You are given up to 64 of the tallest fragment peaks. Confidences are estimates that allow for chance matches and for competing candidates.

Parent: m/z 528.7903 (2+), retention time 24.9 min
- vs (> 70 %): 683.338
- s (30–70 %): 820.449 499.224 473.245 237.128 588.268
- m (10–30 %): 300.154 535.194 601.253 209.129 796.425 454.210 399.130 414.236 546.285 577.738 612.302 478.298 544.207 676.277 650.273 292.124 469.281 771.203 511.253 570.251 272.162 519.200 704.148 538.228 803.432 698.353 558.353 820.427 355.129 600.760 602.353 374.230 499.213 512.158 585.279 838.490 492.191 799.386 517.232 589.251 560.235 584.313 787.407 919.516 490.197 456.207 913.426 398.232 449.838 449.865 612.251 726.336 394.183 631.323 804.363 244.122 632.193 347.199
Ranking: {"HVFDLAINK": "almost certain, 99%"}
Molecular formula: C49H77N13O13; Calculated monoisotopic mass: 1055.5764 Da; Precursor mass error: -9.8 ppm; Peptide ends: one end was not made by the enzyme; Order not fixed by the main ion series: F3-D4, N8-K9
Annotation:
683.338	b6
820.449	y7
499.224	b4
237.128	b2
300.154	internal DLA
796.425	b7
612.302	b5
803.432	y7-NH3
558.353	y5
374.230	y3
584.313	a5
919.516	y8
244.122	y2-NH3

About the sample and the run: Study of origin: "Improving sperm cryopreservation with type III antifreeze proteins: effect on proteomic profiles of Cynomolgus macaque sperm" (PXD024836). Experimental condition: organism: Macaca fascicularis; material: sperm. For digestion, trypsin was used. Source instrument: timsTOF Pro.